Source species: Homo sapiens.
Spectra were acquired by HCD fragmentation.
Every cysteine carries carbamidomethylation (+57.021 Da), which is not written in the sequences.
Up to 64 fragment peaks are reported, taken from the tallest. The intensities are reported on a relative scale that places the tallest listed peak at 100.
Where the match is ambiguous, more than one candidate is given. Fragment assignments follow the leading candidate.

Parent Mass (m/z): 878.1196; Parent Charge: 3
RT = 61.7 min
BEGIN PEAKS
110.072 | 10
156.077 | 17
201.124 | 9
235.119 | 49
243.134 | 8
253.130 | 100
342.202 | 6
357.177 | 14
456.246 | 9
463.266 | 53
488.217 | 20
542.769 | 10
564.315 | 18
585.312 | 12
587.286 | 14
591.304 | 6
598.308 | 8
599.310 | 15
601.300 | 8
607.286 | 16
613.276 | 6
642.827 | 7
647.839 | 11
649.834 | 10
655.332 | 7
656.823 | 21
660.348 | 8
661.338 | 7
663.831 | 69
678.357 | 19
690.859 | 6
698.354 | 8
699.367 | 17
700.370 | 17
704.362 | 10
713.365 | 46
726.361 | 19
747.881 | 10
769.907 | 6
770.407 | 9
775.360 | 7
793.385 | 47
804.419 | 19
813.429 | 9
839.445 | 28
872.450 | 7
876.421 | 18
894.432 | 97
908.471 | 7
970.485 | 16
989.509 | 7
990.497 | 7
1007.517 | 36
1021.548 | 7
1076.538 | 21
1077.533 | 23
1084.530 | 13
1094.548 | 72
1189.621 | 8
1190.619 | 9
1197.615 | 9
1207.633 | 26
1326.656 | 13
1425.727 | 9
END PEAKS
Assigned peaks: 156.077 y1; 253.130 y2; 463.266 y4; 564.315 y5; 678.357 y6; 793.385 y7; 894.432 y8; 1007.517 y9; 1094.548 y10; 1207.633 y11; 201.124 b2; 613.276 b6; 726.361 b7; 839.445 b8; 970.485 b9; 1084.530 b11; 542.769 b11^2+; 1197.615 b12; 599.310 b12^2+; 1326.656 b13; 663.831 b13^2+; 1425.727 b14; 713.365 b14^2+; 769.907 b15^2+; 813.429 b16^2+; 1190.619 b23^2+; 235.119 y2-18; 660.348 y6-18; 876.421 y8-18; 989.509 y9-18; 990.497 y9-17; 1076.538 y10-18; 1189.621 y11-18; 704.362 b14-18^2+; 804.419 b16-18^2+; 872.450 precursor-17^3+; 243.134 internal LE; 342.202 internal LEV; 357.177 internal GGLE; 110.072 immonium H; 770.407 b15^2+ iso1; 1077.533 y10-18 iso1
Putative IDs:
1) LSAM[Oxidation]HGLIMGGLEVISITDNTPIPH (prob. 99%)
Modifications: oxidation on M4; Chemical formula: C115H190N30O36S2; Error: -1.2 ppm; Backbone bonds with an ion: 18 of 24; Observed mass: 2631.337 Da; Residues the ladder does not order: L1-S2, A3-G6, P22-I23